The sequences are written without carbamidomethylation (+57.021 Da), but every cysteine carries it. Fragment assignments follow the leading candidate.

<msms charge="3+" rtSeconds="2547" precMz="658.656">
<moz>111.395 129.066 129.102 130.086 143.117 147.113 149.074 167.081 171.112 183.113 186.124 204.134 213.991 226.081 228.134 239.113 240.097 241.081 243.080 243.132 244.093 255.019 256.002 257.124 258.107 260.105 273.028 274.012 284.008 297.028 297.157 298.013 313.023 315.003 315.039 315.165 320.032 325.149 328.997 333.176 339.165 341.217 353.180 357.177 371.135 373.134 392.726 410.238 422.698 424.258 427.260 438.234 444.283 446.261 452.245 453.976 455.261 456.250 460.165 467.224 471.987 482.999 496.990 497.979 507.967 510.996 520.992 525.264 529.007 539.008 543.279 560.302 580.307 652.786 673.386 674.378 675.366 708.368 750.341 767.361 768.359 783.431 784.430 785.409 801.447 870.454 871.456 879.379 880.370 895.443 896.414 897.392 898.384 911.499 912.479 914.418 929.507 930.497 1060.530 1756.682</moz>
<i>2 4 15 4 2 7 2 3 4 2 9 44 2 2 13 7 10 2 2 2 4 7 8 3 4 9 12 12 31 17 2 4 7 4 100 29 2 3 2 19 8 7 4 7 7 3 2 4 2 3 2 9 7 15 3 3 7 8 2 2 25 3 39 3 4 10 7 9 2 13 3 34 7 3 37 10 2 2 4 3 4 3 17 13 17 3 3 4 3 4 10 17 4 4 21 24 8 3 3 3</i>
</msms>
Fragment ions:
ion	m/z
y1-H2O+	129.102
y1-NH3+	130.086
a2+	143.117
y1+	147.113
b2+	171.112
y2-H2O+	186.124
y2+	204.134
int. LN	228.134
int. QE-H2O	240.097
int. LE	243.132
int. DQ	244.093
int. QQ	257.124
int. QE	258.107
int. MQ	260.105
y3-H2O+	315.165
y3+	333.176
int. NLE-H2O	339.165
b4+	341.217
int. NLE	357.177
int. DQE	373.134
b5-NH3+	438.234
y4+	446.261
b5+	455.261
y8-H2O++	456.250
int. SDQE	460.165
b6-NH3+	525.264
y5-NH3+	543.279
y5+	560.302
y6+	673.386
b8-H2O+	767.361
y7-H2O+	783.431
y7+	801.447
b9-H2O+	896.414
b9-NH3+	897.392
y8-H2O+	911.499
y8-NH3+	912.479
b9+	914.418
y8+	929.507
Peptide call: IGIGNSDQEMQQLNLEGK
Confidence: 0.99
Not ruled out: none in contention
Modified residues: none
Elemental formula: C81H136N24O31S
Share of listed intensity explained: 48%
Organism: Homo sapiens

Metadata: Material from Homo sapiens was analysed. Fragmentation technique: HCD.